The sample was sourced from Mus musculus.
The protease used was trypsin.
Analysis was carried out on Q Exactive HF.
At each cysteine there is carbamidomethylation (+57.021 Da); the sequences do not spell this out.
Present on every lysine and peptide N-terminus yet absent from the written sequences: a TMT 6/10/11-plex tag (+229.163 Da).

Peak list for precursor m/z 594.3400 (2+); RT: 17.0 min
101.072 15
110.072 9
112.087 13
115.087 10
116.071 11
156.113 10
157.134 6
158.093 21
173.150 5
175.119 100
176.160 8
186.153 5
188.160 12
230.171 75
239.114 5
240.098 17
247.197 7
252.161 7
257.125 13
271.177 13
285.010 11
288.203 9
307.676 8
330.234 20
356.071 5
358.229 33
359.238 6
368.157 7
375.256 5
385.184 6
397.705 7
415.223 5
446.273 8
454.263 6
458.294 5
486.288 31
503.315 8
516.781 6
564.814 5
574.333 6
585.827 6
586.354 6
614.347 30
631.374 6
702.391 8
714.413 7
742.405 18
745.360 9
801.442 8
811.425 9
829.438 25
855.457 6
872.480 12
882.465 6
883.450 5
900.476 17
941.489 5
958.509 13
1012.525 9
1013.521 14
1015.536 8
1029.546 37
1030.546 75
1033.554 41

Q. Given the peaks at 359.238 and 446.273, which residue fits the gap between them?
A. Difference 87.035, in line with serine (S) (residue mass 87.032).

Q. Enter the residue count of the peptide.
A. Number of residues: 8.

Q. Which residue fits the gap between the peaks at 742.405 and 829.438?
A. With a residue mass of 87.032, serine (S) matches the gap of 87.033.

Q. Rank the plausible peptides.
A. QQQQSALR
Certainty: 0.99

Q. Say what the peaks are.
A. 101.072 is imm. Q | 112.087 is imm. R-NH3 | 158.093 is y1-NH3 | 175.119 is y1 | 230.171 is tag ion | 257.125 is internal-QQ | 271.177 is y2-NH3 | 288.203 is y2 | 330.234 is a1 | 358.229 is b1 | 359.238 is y3 | 385.184 is internal-QQQ | 446.273 is y4 | 458.294 is a2 | 486.288 is b2 | 574.333 is y5 | 585.827 is parent-NH3²⁺ | 586.354 is a3 | 614.347 is b3 | 702.391 is y6 | 714.413 is a4 | 742.405 is b4 | 801.442 is a5 | 811.425 is b5-H2O | 829.438 is b5 | 872.480 is a6 | 882.465 is b6-H2O | 883.450 is b6-NH3 | 900.476 is b6

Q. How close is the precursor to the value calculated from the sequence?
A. The m/z should be 594.3383 in theory, so the error is +2.8 ppm.

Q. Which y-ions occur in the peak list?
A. y1, y2, y3, y4, y5 and y6.